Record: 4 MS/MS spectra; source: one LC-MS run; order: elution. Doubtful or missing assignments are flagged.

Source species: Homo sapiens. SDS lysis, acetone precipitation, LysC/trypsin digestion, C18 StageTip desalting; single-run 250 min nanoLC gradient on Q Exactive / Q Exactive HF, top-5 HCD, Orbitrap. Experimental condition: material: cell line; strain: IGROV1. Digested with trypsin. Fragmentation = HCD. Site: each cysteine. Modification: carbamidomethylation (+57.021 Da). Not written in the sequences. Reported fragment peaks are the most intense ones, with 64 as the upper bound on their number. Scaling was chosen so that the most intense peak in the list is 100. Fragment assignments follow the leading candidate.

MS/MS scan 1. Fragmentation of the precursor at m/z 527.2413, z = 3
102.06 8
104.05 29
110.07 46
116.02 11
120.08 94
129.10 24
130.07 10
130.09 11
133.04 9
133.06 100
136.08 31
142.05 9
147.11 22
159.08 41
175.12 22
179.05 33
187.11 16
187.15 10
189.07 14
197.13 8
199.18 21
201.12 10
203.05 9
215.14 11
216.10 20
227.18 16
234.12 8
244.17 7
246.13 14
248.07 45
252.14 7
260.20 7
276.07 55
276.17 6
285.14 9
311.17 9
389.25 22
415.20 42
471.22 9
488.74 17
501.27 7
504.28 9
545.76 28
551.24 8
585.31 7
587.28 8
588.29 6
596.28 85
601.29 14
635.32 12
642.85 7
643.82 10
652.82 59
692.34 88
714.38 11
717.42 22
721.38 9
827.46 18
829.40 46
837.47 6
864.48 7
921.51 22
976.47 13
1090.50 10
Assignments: {"120.08": "Imm-F", "692.34": "y6", "596.28": "y10 2+", "652.82": "y11 2+", "276.07": "b2", "829.40": "y7", "110.07": "Imm-H", "248.07": "a2", "415.20": "y7 2+", "104.05": "Imm-M", "545.76": "y9 2+", "175.12": "y1", "389.25": "y3", "216.10": "int. TN", "488.74": "y8 2+", "189.07": "int. GM", "976.47": "y8", "635.32": "y5", "215.14": "int. LT", "643.82": "y11-H2O 2+", "187.15": "int. LT-CO", "285.14": "int. FH", "504.28": "y4", "133.04": "Imm-C(cam)", "197.13": "int. LT-H2O", "587.28": "y10-H2O 2+", "276.17": "y2"}
Best candidate: N[+0.9840]CLTNFHGMDLTR 0.99
Modified residues: deamidation on N1
Error: +6.4 ppm
Stretches of unproven order: N1-C2

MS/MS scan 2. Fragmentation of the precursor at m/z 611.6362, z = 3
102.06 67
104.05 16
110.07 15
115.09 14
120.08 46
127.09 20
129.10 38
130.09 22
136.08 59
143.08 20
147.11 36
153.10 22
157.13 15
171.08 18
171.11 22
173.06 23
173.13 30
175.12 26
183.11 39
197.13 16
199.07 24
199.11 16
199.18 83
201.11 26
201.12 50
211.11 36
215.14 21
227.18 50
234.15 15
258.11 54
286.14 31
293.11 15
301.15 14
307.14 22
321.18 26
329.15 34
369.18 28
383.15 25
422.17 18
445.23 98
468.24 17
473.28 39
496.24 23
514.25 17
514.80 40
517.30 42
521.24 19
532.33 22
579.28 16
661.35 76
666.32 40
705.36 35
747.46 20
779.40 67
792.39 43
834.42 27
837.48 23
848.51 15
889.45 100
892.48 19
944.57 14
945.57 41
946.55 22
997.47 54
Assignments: {"889.45": "y9", "445.23": "y9 2+", "661.35": "y7", "102.06": "a1", "201.12": "a2", "792.39": "y8", "517.30": "y5", "129.10": "y1-H2O", "147.11": "y1", "211.11": "b2-H2O", "286.14": "int. DGL", "321.18": "y3", "383.15": "b4-H2O", "496.24": "b5-H2O", "130.09": "y1-NH3", "514.25": "b5", "104.05": "Imm-M", "234.15": "y2"}
Best candidate: EVDGLLTSEPMGSPVSSK 0.90
Modified residues: none
Error: -0.3 ppm
Stretches of unproven order: E1-L5, L6-E9, G12-S13, P14-V15

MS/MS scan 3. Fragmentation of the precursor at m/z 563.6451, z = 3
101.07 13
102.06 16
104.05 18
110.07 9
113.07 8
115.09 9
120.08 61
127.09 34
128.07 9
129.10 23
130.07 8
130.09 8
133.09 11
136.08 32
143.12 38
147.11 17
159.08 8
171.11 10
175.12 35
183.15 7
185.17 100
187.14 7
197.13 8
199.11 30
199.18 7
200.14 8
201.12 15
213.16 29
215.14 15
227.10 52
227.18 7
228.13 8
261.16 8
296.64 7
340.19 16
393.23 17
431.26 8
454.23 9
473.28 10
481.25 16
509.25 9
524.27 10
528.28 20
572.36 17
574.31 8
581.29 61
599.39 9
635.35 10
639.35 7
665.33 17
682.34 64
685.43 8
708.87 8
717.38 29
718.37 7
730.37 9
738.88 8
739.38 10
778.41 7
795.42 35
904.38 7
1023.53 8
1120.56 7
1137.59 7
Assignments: {"682.34": "y6", "120.08": "Imm-F", "581.29": "y5", "175.12": "y1", "795.42": "y7", "717.38": "y13 2+", "104.05": "Imm-M", "393.23": "y3", "340.19": "int. IPE", "102.06": "Imm-E", "524.27": "y4", "115.09": "a1", "454.23": "int. PELN", "708.87": "y13-NH3 2+", "639.35": "int. PELNGK"}
Best candidate: [+43.0058]-VIPELNGKLTGMAFR 0.75 / VIPELNGK[+43.0058]LTGMAFR 0.20

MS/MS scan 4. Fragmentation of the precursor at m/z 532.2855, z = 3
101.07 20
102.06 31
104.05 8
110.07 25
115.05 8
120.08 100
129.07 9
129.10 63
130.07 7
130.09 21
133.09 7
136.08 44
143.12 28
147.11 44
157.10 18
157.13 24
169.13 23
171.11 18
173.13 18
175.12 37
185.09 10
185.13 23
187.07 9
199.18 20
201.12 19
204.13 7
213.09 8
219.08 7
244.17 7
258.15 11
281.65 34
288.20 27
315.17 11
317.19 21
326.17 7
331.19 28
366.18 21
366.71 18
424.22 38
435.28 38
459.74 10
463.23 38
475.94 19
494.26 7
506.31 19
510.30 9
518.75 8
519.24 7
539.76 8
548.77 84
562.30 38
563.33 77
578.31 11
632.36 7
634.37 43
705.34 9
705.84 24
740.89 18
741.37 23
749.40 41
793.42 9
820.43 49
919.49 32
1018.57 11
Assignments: {"120.08": "Imm-F", "563.33": "y5", "820.43": "y8", "634.37": "y6", "749.40": "y7", "463.23": "int. PVEH", "435.28": "y3", "562.30": "int. PVEHV", "175.12": "y1", "919.49": "y9", "102.06": "Imm-E", "288.20": "y2", "110.07": "Imm-H", "366.18": "int. VEH", "506.31": "y4", "1018.57": "y10", "578.31": "y11 2+", "115.05": "b1", "326.17": "int. PVE"}
Best candidate: [+43.0058]-APVEHVVADAGAFLR 0.99
Modified residues: carbamylation on the N-terminus
Error: +5.2 ppm
Stretches of unproven order: P2-E4